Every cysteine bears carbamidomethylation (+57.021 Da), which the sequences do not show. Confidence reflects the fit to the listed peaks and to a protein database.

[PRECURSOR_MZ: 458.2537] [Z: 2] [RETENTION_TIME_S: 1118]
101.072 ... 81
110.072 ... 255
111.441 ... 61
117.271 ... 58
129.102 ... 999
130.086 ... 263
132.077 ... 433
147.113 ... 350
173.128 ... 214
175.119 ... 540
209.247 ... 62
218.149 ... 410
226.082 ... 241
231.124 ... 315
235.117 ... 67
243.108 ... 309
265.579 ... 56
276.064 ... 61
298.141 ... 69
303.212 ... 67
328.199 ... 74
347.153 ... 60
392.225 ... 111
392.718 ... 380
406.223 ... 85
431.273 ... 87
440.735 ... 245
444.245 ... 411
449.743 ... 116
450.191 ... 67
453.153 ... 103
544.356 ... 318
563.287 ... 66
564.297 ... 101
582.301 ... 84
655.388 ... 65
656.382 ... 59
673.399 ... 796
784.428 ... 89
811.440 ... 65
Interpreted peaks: y1+ 175.119, y2+ 303.212, y3+ 431.273, y4+ 544.356, y5+ 673.399, b2+ 243.108, y5-H2O+ 655.388, y5-H2O++ 328.199, y6-NH3+ 784.428, y6-H2O++ 392.225, y6-NH3++ 392.718, b2-NH3+ 226.082, precursor-NH3++ 449.743, immonium Q 101.072
Top hit: NQELQKR
ID confidence: very strong
Close rivals: none
Modifications: none | Calculated mass: 914.4934 Da | Precursor mass error: -0.6 ppm | Order not shown by the fragments: N1-Q2

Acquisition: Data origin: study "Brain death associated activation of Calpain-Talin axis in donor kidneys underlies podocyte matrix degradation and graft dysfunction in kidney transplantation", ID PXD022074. This sample is of Homo sapiens origin. Recorded for this sample: run type: fraction series; material: kidney cortex biopsy, pooled; fraction: gel slice 11. The digest was prepared with trypsin. The peptides were measured on Q Exactive HF.